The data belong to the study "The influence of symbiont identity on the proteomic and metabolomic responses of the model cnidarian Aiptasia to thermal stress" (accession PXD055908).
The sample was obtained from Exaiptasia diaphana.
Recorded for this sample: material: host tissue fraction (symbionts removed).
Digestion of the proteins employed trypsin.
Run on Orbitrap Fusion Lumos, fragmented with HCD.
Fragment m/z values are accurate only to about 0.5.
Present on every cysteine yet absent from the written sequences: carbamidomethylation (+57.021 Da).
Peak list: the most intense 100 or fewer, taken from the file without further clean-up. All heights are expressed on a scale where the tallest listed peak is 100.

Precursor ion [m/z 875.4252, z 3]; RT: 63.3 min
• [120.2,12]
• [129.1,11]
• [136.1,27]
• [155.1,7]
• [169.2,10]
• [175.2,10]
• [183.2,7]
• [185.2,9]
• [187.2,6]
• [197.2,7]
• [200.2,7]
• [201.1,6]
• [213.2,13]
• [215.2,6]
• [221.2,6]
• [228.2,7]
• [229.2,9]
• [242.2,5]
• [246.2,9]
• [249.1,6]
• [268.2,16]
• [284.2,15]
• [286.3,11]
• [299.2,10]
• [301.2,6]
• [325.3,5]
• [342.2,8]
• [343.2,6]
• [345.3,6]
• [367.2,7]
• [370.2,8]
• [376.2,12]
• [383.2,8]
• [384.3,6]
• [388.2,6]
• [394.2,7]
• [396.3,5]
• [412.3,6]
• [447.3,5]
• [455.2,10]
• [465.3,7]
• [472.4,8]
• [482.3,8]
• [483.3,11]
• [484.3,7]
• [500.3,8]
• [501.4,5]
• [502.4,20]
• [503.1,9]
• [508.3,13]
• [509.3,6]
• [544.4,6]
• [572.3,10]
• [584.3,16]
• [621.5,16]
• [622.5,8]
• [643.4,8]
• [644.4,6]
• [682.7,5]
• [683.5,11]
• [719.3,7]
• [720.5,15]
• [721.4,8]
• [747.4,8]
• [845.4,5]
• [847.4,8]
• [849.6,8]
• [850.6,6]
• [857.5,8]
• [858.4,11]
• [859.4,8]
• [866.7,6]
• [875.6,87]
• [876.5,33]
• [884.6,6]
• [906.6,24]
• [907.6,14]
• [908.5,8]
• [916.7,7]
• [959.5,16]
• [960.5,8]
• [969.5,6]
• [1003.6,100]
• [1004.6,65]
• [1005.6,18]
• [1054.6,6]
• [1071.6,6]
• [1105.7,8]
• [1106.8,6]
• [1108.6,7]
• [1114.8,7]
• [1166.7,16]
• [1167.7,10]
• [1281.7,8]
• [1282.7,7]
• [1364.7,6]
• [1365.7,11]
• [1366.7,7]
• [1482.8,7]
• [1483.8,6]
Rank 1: ASNGGLPDYPVAGGSDYPGEVLYVAR, 99%
Modifications: none; Elemental formula: C117H174N30O39; Calculated mass: 2623.2554 Da; Precursor mass error: -0.6 ppm; Cleavages seen: 15 of 25; Protein match: Uncharacterized protein (A0A913Y0X3); Organism: Exaiptasia diaphana
Assignments: 136.1 (imm(Y)), 175.2 (y1), 228.2 (y2-18), 229.2 (y2-17), 246.2 (y2), 299.2 (b7^2), 345.3 (y3), 370.2 (b5-17), 482.3 (b6-18), 483.3 (b6-17), 500.3 (b6), 502.4 (y9^2), 508.3 (y4), 621.5 (y5), 622.5 (y5+i), 720.5 (y6), 721.4 (y6+i), 847.4 (a9), 849.6 (y7), 850.6 (y7+i), 857.5 (b9-18), 858.4 (b9-17), 859.4 (b9-17+i), 906.6 (y8), 907.6 (y8+i), 1003.6 (y9), 1004.6 (y9+i), 1071.6 (b11), 1166.7 (y10), 1167.7 (y10+i), 1281.7 (y11), 1282.7 (y11+i), 1482.8 (y14), 1483.8 (y14+i)